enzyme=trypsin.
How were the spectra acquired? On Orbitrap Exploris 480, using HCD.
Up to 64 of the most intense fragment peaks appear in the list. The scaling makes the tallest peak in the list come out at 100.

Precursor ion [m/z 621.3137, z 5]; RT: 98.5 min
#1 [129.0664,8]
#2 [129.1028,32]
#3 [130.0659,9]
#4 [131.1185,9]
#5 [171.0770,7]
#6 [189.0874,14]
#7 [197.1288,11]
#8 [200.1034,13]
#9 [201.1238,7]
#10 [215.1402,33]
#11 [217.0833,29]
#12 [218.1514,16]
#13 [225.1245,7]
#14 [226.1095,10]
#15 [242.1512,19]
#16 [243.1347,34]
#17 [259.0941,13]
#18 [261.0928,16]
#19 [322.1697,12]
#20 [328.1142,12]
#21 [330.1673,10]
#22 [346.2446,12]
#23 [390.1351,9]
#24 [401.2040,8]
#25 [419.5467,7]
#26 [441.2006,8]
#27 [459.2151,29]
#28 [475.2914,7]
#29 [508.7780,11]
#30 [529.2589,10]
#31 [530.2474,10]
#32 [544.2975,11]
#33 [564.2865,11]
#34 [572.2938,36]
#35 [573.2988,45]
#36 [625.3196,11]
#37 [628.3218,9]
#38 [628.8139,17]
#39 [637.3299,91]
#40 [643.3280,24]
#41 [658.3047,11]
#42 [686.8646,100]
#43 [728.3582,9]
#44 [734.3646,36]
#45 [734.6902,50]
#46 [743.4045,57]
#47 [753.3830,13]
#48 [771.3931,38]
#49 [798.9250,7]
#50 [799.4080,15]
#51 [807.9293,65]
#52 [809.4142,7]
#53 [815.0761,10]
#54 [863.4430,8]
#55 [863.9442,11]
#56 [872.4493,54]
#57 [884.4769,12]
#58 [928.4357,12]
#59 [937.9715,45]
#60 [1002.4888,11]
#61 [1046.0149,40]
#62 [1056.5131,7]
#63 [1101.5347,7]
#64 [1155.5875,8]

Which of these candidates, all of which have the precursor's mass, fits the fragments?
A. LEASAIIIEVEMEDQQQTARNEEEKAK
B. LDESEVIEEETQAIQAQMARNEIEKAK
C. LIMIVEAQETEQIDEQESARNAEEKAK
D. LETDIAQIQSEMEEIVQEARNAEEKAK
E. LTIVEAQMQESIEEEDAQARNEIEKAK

D, that is, LETDIAQIQSEMEEIVQEARNAEEKAK. The matched b and y ions number 5 for A, 3 for B, 4 for C, 19 for D and 5 for E.

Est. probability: 99%
Annotated peaks: 218.1514 y(2), 346.2446 y(3), 475.2914 y(4), 508.7780 y(9)^2+, 573.2988 y(10)^2+, 637.3299 y(11)^2+, 686.8646 y(12)^2+, 743.4045 y(13)^2+, 807.9293 y(14)^2+, 872.4493 y(15)^2+, 937.9715 y(16)^2+, 1002.4888 y(17)^2+, 1046.0149 y(18)^2+, 243.1347 b(2), 459.2151 b(4), 572.2938 b(5), 643.3280 b(6), 771.3931 b(7), 884.4769 b(8), 129.1028 y(1)-H2O, 201.1238 y(2)-NH3, 564.2865 y(10)-H2O^2+, 628.3218 y(11)-H2O^2+, 628.8139 y(11)-NH3^2+, 798.9250 y(14)-H2O^2+, 799.4080 y(14)-NH3^2+, 863.4430 y(15)-H2O^2+, 863.9442 y(15)-NH3^2+, 1101.5347 y(19)-NH3^2+, 225.1245 b(2)-H2O, 441.2006 b(4)-H2O, 625.3196 b(6)-H2O, 753.3830 b(7)-H2O, 215.1402 a(2), 544.2975 a(5), 189.0874 internal TD-CO, 200.1034 internal AQ, 217.0833 internal TD, 242.1512 internal QI, 259.0941 internal EE, 261.0928 internal EM, 330.1673 internal TDI, 390.1351 internal EME, 401.2040 internal TDIA